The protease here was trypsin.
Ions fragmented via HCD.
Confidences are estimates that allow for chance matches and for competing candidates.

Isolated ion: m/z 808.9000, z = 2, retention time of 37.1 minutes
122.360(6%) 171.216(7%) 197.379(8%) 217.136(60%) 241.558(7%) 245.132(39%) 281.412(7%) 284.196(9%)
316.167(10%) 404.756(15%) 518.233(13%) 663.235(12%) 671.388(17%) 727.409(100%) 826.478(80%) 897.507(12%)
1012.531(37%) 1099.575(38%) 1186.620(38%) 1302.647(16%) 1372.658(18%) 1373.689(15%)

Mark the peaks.
y7 727.409; y8 826.478; a2 217.136; b2 245.132; y12 1186.620; y11 1099.575; y10 1012.531; y14 1372.658; b5 518.233; y9 897.507; b3 316.167

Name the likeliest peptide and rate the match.
MLADSSN(deam)AVGPPTTVR [99%]